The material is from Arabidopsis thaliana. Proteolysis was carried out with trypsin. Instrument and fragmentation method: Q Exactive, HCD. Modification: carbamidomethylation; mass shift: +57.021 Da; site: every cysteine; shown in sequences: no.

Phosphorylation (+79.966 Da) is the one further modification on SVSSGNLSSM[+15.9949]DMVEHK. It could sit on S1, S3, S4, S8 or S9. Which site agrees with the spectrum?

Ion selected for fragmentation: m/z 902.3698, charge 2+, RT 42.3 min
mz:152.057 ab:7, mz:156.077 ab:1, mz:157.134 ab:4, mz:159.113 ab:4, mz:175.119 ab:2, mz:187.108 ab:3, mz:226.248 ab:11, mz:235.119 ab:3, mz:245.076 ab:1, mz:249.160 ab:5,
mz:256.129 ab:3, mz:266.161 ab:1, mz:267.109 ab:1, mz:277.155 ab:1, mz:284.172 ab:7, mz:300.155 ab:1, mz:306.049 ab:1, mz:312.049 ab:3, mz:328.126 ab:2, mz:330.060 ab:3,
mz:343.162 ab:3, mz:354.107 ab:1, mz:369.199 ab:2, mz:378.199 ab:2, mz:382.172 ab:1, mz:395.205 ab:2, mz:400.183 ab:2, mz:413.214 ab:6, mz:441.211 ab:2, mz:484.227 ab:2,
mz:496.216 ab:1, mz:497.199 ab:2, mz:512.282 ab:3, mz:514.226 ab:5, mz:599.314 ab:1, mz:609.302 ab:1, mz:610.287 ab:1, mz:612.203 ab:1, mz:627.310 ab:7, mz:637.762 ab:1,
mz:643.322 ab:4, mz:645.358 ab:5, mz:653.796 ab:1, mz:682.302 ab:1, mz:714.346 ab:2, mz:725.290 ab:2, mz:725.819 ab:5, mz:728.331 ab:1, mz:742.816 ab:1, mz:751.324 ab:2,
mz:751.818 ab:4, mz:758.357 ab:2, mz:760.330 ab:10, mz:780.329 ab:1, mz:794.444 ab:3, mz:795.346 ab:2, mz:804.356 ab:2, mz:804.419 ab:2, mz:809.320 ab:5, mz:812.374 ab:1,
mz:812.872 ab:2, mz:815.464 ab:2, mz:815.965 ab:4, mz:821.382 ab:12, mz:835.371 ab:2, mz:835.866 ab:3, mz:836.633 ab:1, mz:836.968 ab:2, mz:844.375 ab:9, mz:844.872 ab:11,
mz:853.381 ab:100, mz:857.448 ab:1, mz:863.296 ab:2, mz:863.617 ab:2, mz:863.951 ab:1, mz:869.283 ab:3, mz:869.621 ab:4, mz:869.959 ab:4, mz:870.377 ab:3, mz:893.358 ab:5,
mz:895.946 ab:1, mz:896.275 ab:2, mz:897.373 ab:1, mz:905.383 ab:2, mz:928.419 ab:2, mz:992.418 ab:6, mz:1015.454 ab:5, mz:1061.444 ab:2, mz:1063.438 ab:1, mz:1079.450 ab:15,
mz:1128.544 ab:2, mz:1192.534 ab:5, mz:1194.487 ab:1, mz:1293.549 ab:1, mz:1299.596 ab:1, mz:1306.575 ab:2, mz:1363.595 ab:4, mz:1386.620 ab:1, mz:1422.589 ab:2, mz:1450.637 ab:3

With the modification on S3 there is a fit to b3 at 354.107, y13^2 at 725.819 and y13 at 1450.637; with it on S4 there is not. The fragment evidence, b2 at 187.108 and y14^2 at 809.320, agrees with S3 but not with S1. For y13^2 at 725.819, y9 at 1079.450 and y10 at 1192.534, S3 gives a match and placement on S8 gives none. The modification is assigned to S3: SVS[+79.9663]SGNLSSM[+15.9949]DMVEHK.

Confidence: near certain
Peak labels:
853.38	prec-H3PO4^2
1079.45	y9
760.33	y14-H3PO4^2
284.17	y2
627.31	b7-H3PO4
413.21	y3
992.42	y8
1192.53	y10
893.36	prec-H2O^2
809.32	y14^2
1015.45	y9-CH4SO
514.23	b6-H3PO4
725.82	y13^2
159.11	a2
643.32	y5
1363.60	y12
256.13	b3-H3PO4
187.11	b2
343.16	b4-H3PO4
512.28	y4
1450.64	y13
714.35	b8-H3PO4
395.21	y3-H2O
758.36	y6
928.42	y8-CH4SO
1306.58	y11
1422.59	b14-H3PO4
725.29	b7
1061.44	y9-H2O
400.18	b5-H3PO4
905.38	y7
1293.55	b13-H3PO4
267.11	int(EH)
266.16	y2-H2O
780.33	b15-H3PO4^2
1194.49	b12-H3PO4
1299.60	y12-CH4SO
653.80	y11^2
1063.44	b11-H3PO4
354.11	b3
612.20	b6
682.30	y12^2